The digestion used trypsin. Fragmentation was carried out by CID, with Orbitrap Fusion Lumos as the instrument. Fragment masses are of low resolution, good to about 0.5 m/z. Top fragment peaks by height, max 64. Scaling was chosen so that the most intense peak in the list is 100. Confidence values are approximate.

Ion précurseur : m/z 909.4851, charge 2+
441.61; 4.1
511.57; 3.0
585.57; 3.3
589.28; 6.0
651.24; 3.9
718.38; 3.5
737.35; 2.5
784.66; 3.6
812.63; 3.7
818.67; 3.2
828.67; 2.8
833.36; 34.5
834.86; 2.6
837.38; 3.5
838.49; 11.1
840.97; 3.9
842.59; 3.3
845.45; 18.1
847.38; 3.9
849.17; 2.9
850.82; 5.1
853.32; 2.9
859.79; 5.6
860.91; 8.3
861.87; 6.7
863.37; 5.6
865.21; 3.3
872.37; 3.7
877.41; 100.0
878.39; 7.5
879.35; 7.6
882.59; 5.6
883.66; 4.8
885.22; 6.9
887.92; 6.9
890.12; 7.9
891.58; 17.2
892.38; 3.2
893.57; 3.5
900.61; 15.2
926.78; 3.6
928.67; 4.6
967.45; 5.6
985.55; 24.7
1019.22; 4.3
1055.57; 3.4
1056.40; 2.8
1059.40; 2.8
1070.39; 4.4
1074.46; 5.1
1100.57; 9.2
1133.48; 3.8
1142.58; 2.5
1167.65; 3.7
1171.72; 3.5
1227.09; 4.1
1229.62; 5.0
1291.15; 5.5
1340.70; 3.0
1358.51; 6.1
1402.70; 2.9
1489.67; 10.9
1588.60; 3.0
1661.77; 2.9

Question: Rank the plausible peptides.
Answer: (tmt)-VMEEDLQSQLLQR (0.99)

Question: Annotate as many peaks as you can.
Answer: b3 at 589.28, b4 at 718.38, b5 at 833.36, y7 at 872.37, precursor-H2O++ at 900.61, y8-H2O at 967.45, y8 at 985.55, b7 at 1074.46, y9 at 1100.57, a8 at 1133.48, y10 at 1229.62, y11-H2O at 1340.70, b10 at 1402.70, y12 at 1489.67

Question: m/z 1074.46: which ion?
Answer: The peak at m/z 1074.46 is b7: the first 7 residues (VMEEDLQ), charge 1+.

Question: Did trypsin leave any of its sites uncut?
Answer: No site was missed.

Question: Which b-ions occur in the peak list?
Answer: b3, b4, b5, b7 and b10.